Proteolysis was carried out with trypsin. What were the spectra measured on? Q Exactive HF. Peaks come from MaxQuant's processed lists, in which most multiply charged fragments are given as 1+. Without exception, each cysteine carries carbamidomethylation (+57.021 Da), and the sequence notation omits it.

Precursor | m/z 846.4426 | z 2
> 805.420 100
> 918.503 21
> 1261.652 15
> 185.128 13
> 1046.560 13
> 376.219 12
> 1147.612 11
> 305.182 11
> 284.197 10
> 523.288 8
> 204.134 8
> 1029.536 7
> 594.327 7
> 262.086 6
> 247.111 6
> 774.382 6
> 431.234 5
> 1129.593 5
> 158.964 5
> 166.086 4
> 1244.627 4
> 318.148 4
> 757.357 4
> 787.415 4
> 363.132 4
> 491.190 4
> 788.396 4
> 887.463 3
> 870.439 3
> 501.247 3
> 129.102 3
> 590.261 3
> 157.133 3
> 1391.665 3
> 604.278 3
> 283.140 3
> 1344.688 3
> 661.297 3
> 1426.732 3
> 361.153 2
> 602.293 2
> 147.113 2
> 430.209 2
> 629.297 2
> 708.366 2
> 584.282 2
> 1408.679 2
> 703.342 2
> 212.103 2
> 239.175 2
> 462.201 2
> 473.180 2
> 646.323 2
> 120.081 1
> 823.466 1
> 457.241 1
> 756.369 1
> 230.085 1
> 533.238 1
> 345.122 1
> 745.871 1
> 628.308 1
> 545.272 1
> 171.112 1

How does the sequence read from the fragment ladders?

The precursor sits at m/z 846.4426 with charge 2+, so the neutral mass is 1690.871 Da.

y series, C-terminal residue first, counted from water plus a proton (19.018):
y1 147.113: +128.095 = K
y2 204.134: +57.021 = G
y3 305.182: +101.048 = T
y4 376.219: +71.037 = A
y5 523.288: +147.069 = F
y6 594.327: +71.039 = A
y7 708.366: +114.039 = N
y8 805.420: +97.054 = P
y9 918.503: +113.083 = L/I
y10 1046.560: +128.057 = Q
y11 1147.612: +101.052 = T
y12 1261.652: +114.040 = N
y13 1408.679: +147.027 = M(+15.99)
Remainder from the last y ion to MH+: 283.20 = an unread stretch

Stepping through the b ions from the N-terminus, beginning from a proton (1.007):
b2 185.128: +184.121 = a gap, perhaps A + L/I
b3 284.197: +99.069 = V
b4 431.234: +147.037 = M(+15.99)
b5 545.272: +114.038 = N
b6 646.323: +101.051 = T
b7 774.382: +128.059 = Q
b8 887.463: +113.081 = L/I

Result: [184.121 Da]VM(+15.99)NTQLPNAFATGK, incomplete where a mass is shown. Mass does not tell L from I, so L stands for either.

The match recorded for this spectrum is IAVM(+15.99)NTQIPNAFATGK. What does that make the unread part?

184.121 = IA (calculated 184.121)
The peptide's calculated mass is 1690.871 Da.

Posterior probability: 99%
Fragment matches: immonium F (120.081); y1-H2O (129.102); y1 (147.113); a2 (157.133); internal-AV (171.112); b2 (185.128); y2 (204.134); internal-PN (212.103); internal-VM(+15.99) (247.111); internal-M(+15.99)N (262.086); internal-PNA (283.140); b3 (284.197); y3 (305.182); internal-AVM(+15.99) (318.148); internal-M(+15.99)NT-H2O (345.122); internal-VM(+15.99)N (361.153); internal-M(+15.99)NT (363.132); y4 (376.219); internal-PNAF (430.209); b4 (431.234); internal-NTQI (457.241); internal-VM(+15.99)NT (462.201); internal-M(+15.99)NTQ (491.190); internal-PNAFA (501.247); y5 (523.288); b5 (545.272); y6 (594.327); internal-PNAFAT (602.293); b6-H2O (628.308); b6-NH3 (629.297); b6 (646.323); y7 (708.366); y14-NH3++ (745.871); b7-H2O (756.369); b7-NH3 (757.357); b7 (774.382); y8-H2O (787.415); y8-NH3 (788.396); y8 (805.420); b8-CH4SO (823.466); b8-NH3 (870.439); b8 (887.463); y9 (918.503); y10-NH3 (1029.536); y10 (1046.560); y11-H2O (1129.593); y11 (1147.612); y12-NH3 (1244.627); y12 (1261.652); y13-CH4SO (1344.688); y13-NH3 (1391.665); y13 (1408.679)